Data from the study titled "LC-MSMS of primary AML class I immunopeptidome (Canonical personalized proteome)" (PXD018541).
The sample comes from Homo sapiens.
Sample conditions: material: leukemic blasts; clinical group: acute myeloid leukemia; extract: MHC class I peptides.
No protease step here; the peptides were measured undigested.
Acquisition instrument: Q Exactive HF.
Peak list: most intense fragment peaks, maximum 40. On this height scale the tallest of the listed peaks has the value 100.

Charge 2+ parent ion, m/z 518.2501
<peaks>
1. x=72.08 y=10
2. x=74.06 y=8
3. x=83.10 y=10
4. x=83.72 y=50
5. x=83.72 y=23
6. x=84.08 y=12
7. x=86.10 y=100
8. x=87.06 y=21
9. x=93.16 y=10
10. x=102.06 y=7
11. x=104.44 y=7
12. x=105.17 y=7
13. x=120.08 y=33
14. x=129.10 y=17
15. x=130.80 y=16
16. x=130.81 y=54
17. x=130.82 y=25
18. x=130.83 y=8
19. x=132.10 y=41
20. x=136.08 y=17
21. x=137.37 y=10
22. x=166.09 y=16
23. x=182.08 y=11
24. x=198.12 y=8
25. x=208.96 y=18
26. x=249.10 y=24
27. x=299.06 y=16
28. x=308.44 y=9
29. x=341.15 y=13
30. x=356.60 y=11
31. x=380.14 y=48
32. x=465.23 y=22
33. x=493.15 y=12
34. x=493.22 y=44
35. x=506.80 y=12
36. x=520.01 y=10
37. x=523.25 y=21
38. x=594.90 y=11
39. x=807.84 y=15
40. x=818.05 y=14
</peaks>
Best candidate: [Gln->pyro-Glu]-QHMIPENAL (0.98)
Mods: cyclisation to pyroglutamate on the N-terminus
Elemental formula: C45H70N12O14S
Theoretical neutral mass: 1034.4855 Da
Precursor mass error: +0.1 ppm
Bond coverage: 4 of 8
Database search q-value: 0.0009
From protein: Nuclear receptor-binding protein (NRBP1, Q9UHY1)
Residues: 345-353
Species: Homo sapiens
Observed mass: 1034.486 Da
Stretches of unproven order: Q1-H2, P5-A8
Annotated peaks: 86.10 = immonium L/I | 380.14 = b3 | 493.22 = b4 | 132.10 = y1 | 249.10 = b2 | 465.23 = a4 | 87.06 = immonium N | 341.15 = internal-PEN | 102.06 = immonium E